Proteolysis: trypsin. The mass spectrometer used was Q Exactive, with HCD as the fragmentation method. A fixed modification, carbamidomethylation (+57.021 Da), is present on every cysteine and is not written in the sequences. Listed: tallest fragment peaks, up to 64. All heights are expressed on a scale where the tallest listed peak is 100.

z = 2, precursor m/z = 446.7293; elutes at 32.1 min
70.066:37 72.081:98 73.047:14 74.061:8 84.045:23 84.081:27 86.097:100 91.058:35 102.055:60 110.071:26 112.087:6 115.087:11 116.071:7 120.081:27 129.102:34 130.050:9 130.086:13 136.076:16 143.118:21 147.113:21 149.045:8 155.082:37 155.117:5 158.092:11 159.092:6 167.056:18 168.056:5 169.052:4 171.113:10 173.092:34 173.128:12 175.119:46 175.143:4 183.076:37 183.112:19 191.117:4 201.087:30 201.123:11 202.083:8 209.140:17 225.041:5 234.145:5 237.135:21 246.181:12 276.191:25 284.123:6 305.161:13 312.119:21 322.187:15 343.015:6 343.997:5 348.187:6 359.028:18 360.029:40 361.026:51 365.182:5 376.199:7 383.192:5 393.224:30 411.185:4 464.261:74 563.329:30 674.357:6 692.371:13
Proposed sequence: EAEVAAFR
Confidence in the match: 0.99
Elemental formula: C39H61N11O13
Calculated mass: 891.4450 Da
Precursor error: -1.1 ppm
Cleavages seen: 6 of 7
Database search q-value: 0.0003
Measured neutral mass: 891.444 Da
Ion assignments:
70.066 37 unassigned
72.081 98 imm. V
73.047 14 unassigned
74.061 8 unassigned
84.045 23 imm. E-H2O
84.081 27 unassigned
86.097 100 unassigned
91.058 35 unassigned
102.055 60 a1
110.071 26 unassigned
112.087 6 imm. R-NH3
115.087 11 unassigned
116.071 7 unassigned
120.081 27 imm. F
129.102 34 unassigned
130.050 9 unassigned
130.086 13 unassigned
136.076 16 unassigned
143.118 21 int. VA-CO
147.113 21 unassigned
149.045 8 unassigned
155.082 37 unassigned
155.117 5 unassigned
158.092 11 y1-NH3
159.092 6 unassigned
167.056 18 unassigned
168.056 5 unassigned
169.052 4 unassigned
171.113 10 int. VA
173.092 34 a2
173.128 12 unassigned
175.119 46 y1
175.143 4 unassigned
183.076 37 b2-H2O
183.112 19 unassigned
191.117 4 unassigned
201.087 30 b2
201.123 11 unassigned
202.083 8 unassigned
209.140 17 unassigned
225.041 5 unassigned
234.145 5 unassigned
237.135 21 unassigned
246.181 12 unassigned
276.191 25 unassigned
284.123 6 unassigned
305.161 13 y2-NH3
312.119 21 b3-H2O
322.187 15 y2
343.015 6 unassigned
343.997 5 unassigned
348.187 6 unassigned
359.028 18 unassigned
360.029 40 unassigned
361.026 51 unassigned
365.182 5 unassigned
376.199 7 y3-NH3
383.192 5 unassigned
393.224 30 y3
411.185 4 b4-H2O
464.261 74 y4
563.329 30 y5
674.357 6 y6-H2O
692.371 13 y6